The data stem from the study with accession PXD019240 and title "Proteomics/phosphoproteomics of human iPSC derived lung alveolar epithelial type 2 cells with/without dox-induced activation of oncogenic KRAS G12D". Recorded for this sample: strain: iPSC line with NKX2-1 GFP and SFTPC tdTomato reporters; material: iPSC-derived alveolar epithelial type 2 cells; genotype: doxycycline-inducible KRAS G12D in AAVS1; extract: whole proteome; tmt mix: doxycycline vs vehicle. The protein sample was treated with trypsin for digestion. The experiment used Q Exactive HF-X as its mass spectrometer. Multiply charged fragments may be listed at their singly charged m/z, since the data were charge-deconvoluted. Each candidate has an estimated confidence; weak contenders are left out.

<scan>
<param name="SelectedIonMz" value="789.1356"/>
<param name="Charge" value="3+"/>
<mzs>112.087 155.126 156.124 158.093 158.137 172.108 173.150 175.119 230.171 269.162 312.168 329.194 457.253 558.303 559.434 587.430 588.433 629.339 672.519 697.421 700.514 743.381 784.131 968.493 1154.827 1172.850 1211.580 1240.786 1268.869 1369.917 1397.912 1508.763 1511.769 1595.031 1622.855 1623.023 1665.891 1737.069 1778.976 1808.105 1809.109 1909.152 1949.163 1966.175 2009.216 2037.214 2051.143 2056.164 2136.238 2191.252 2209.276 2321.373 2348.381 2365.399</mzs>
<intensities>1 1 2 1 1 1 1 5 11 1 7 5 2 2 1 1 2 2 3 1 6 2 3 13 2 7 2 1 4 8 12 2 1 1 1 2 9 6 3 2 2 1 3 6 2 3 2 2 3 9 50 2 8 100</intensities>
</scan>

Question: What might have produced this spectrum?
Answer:
* [TMT6plex]-K[TMT6plex]LPK[TMT6plex]NEPQNATGAPGR 99%

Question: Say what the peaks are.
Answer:
- immonium R-NH3, 112.087
- y1-NH3, 158.093
- y1, 175.119
- tag ion, 230.171
- y3-NH3, 312.168
- y3, 329.194
- y5, 457.253
- y6, 558.303
- a1, 559.434
- b1, 587.430
- y7, 629.339
- a2, 672.519
- b2, 700.514
- y8, 743.381
- y10, 968.493
- b4, 1154.827
- y12, 1211.580
- b5, 1268.869
- a6, 1369.917
- b6, 1397.912
- a8, 1595.031
- b8, 1623.023
- y14, 1665.891
- b9, 1737.069
- y15, 1778.976
- b10, 1808.105
- b10+i, 1809.109
- b11, 1909.152
- b12-NH3, 1949.163
- b12, 1966.175
- a13, 2009.216
- b13, 2037.214
- prec, 2365.399

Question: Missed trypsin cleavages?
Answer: Total missed: 2 (after K1 and K4).

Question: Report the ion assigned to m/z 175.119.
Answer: The m/z 175.119 peak is y1, meaning the last residue (R), charge 1+.

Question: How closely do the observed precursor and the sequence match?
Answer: The calculated value is m/z 789.1355, and the resulting error is +0.2 ppm.